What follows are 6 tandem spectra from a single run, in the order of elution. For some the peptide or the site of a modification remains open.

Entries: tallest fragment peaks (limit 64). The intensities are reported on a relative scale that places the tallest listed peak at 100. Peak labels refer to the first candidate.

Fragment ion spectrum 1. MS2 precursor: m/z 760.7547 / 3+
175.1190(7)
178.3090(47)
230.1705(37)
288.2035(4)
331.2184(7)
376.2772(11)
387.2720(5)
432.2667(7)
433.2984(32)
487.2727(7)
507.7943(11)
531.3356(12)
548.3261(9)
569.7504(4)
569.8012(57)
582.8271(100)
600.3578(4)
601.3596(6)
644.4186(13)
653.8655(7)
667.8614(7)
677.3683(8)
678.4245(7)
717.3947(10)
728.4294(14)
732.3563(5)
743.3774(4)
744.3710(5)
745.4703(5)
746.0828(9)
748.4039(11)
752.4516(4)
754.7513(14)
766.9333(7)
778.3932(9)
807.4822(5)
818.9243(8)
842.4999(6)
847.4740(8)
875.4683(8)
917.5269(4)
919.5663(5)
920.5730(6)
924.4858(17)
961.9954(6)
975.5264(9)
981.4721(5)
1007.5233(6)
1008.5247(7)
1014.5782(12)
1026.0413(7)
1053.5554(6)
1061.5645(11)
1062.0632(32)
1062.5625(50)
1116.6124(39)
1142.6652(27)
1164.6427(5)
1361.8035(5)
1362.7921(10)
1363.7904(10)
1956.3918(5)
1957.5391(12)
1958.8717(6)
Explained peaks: -
Sequence: none found

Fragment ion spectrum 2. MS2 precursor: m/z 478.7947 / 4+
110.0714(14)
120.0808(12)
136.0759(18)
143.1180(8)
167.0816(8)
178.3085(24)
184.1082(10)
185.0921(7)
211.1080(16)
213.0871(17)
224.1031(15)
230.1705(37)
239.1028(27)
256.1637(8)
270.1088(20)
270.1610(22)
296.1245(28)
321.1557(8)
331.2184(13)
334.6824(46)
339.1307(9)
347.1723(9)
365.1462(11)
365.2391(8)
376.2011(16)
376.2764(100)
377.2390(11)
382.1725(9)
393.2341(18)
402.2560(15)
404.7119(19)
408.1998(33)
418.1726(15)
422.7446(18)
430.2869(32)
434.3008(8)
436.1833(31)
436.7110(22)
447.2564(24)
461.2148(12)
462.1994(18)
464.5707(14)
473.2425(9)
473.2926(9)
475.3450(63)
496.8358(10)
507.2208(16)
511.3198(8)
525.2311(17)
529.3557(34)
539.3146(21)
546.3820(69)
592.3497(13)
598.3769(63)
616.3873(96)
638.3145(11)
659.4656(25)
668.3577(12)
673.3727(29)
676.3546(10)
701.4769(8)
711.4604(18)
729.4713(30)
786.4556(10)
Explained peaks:
ion	m/z
y1 +K[TMT6plex]	376.2764
y2 +V	475.3450
y3 +A	546.3820
y4 +L	659.4656
y10(2+)	592.3497
b1 +[TMT6plex]-T	331.2184
b2 +V	430.2869
b3 +V	529.3557
b4 +S	616.3873
b5 +I	729.4713
b4-H2O	598.3769
b5-H2O	711.4604
a5	701.4769
int(PS-H2O)	167.0816
int(PS)	185.0921
int(PN[Deamidated])	213.0871
int(ALA)	256.1637
int(PN[Deamidated]G)	270.1088
int(PN[Deamidated]GPSA)	525.2311
intact tag	230.1705
Sequence: [TMT6plex]-TVVSIPN[Deamidated]GPSALAVK[TMT6plex]
Confidence: strong, 90%

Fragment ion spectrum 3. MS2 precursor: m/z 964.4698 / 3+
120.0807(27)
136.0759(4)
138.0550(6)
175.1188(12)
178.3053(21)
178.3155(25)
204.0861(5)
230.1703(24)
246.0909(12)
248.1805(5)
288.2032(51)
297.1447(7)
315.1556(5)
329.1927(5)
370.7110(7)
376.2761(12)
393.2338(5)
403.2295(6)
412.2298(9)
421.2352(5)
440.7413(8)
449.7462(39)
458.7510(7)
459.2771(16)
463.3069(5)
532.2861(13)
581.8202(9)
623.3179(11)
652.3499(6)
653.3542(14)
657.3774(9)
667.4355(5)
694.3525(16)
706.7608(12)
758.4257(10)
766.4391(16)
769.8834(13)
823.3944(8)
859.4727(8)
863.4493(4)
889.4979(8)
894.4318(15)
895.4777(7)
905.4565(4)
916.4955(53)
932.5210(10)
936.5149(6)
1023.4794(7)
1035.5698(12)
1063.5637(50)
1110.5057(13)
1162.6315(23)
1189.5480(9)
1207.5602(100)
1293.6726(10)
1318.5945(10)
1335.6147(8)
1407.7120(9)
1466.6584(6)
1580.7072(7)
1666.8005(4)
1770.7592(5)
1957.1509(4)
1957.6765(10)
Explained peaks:
ion	m/z
y1 +R	175.1188
y2 +L	288.2032
y3 +D	403.2295
y5 +GY	623.3179
y6 +A	694.3525
y7 +E	823.3944
y8 +A	894.4318
y9 +E	1023.4794
y10 +S	1110.5057
y11 +P	1207.5602
y12 +Q	1335.6147
y13 +M	1466.6584
y14 +N	1580.7072
b3 +[TMT6plex]-AGT	459.2771
b5 +PT	657.3774
b6 +T	758.4257
b7 +T	859.4727
b8 +G	916.4955
b9 +F	1063.5637
b10 +V	1162.6315
y11-H2O	1189.5480
y12-NH3	1318.5945
a9	1035.5698
int(NM)	246.0909
immonium F	120.0807
immonium Y	136.0759
intact tag	230.1703
Sequence: [TMT6plex]-AGTPTTTGFVM[Oxidation]NMQPSEAEAGYDLR isolated at M+2
Confidence: weak, 45%
Other candidates: [TMT6plex]-AGTPTTTGFVMNM[Oxidation]QPSEAEAGYDLR isolated at M+2, weak, 45%
The site of the modification is ambiguous.

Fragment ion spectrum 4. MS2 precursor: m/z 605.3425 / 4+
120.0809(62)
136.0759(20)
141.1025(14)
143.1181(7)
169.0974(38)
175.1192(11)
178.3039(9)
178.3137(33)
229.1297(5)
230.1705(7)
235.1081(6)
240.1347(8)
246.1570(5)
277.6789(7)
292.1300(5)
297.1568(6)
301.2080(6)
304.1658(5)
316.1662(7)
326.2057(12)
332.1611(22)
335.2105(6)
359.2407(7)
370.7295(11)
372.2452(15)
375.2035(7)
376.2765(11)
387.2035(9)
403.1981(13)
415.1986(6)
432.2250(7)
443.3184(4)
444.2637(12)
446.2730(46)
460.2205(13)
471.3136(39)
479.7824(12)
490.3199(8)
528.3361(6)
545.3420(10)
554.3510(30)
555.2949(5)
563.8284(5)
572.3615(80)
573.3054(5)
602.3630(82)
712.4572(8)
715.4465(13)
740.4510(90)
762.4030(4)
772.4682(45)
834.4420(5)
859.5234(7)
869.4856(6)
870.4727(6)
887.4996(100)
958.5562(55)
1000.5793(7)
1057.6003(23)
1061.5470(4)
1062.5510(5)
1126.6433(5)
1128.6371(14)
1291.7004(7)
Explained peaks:
ion	m/z
y1 +R	175.1192
y2 +A	246.1570
y3 +L	359.2407
y4 +S	446.2730
y5 +V	545.3420
y6 +G	602.3630
y7 +L	715.4465
y8 +G	772.4682
y9 +N[Deamidated]	887.4996
y10 +I	1000.5793
y11 +G	1057.6003
y12 +A	1128.6371
y13 +Y	1291.7004
b1 +[TMT6plex]-A	301.2080
b2 +A	372.2452
b3 +V	471.3136
b4 +T	572.3615
b6 +PA	740.4510
b8 +FA	958.5562
b10 +PA	1126.6433
y2-NH3	229.1297
y9-H2O	869.4856
y9-NH3	870.4727
b4-H2O	554.3510
a3	443.3184
a6	712.4572
int(PA-CO)	141.1025
int(PA)	169.0974
int(AY)	235.1081
int(APA)	240.1347
int(YAG)	292.1300
int(PAF)	316.1662
int(PAY)	332.1611
int(PAFA)	387.2035
int(APAY)	403.1981
int(PAYAG)	460.2205
int(PAFAPA)	555.2949
int(PAYAGI)	573.3054
immonium F	120.0809
immonium Y	136.0759
intact tag	230.1705
Sequence: [TMT6plex]-AAVTPAFAPAYAGIN[Deamidated]GLGVSLAR isolated at M+1
Confidence: strong, 90%

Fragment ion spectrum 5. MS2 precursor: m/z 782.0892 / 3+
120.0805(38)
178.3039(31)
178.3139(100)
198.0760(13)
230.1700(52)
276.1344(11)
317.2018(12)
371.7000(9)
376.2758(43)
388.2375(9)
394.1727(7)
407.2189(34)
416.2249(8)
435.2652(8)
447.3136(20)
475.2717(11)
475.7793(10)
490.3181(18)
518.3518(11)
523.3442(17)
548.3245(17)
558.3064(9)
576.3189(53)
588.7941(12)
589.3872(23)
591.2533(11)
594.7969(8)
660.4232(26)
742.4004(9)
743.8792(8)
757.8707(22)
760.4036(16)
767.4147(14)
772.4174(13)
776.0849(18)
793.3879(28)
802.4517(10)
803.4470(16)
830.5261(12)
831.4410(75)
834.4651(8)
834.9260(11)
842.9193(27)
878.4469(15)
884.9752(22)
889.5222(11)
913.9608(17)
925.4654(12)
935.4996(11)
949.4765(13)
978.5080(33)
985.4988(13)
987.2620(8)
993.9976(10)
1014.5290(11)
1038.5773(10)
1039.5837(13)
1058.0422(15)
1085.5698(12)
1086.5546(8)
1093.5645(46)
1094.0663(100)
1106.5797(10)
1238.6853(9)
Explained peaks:
ion	m/z
y1 +K[TMT6plex]	376.2758
y2 +A	447.3136
y3 +A	518.3518
y4 +A	589.3872
y5 +A	660.4232
y7 +AV	830.5261
y9 +GE[Cation:Na]	1038.5773
y11 +SL	1238.6853
y16(2+)	884.9752
y17(2+) +T	935.4996
y19(2+) +AS	1014.5290
b1 +[TMT6plex]-S	317.2018
b2 +A	388.2375
b3 +S	475.2717
b4 +T	576.3189
b6 +PS	760.4036
b7 +A	831.4410
b8 +F	978.5080
b4-H2O	558.3064
b6-H2O	742.4004
a4	548.3245
a7	803.4470
precursor-H2O(3+)	776.0849
immonium F	120.0805
intact tag	230.1700
Sequence: [TMT6plex]-SASTPSAFQSLGEAVAAAAK[TMT6plex] with a sodium ion in place of a proton (+21.982 Da); the site is not settled
Confidence: strong, 90%

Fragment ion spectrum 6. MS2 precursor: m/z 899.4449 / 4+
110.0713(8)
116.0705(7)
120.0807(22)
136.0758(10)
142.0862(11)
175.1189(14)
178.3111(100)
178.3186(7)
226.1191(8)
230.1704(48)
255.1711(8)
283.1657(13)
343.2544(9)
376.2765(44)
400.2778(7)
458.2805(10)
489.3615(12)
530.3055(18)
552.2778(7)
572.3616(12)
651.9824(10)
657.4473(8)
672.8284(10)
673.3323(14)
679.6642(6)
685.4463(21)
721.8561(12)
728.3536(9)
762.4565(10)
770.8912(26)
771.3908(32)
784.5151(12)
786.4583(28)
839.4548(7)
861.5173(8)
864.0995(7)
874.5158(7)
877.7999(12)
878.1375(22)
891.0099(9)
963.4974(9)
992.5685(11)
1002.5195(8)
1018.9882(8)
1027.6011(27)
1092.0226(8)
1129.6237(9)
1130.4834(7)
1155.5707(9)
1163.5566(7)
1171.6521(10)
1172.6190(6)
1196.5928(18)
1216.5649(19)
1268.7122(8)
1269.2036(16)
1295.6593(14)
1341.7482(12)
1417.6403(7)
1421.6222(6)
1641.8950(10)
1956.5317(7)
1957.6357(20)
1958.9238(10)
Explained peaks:
ion	m/z
y1 +R	175.1189
y4 +FTE	552.2778
y10	1216.5649
y12 +SN	1417.6403
b1 +[TMT6plex]-L	343.2544
b2 +G	400.2778
b4 +TA	572.3616
b5 +L	685.4463
b6 +V	784.5151
b8 +QD	1027.6011
a5	657.4473
immonium H	110.0713
immonium F	120.0807
intact tag	230.1704
Sequence: [TMT6plex]-LGTALVQDPQM[Oxidation]SPFLDAFSNPETAEHFTER isolated at M+1
Confidence: moderate, 65%
Other candidates: [TMT6plex]-LGTALVQDP[Oxidation]QMSPFLDAFSNPETAEHFTER isolated at M+1, very weak, 20%
The site of the modification is ambiguous.

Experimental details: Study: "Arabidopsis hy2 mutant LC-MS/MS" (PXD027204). Material from Arabidopsis thaliana was analysed. Sample conditions: strain: Col-4; material: seedlings; genotype: wild type; medium: half-strength Murashige and Skoog, 1% sucrose, agar; fraction: 5. For digestion, trypsin was used. Instrument used: Orbitrap Fusion Lumos. Fragmentation used: HCD.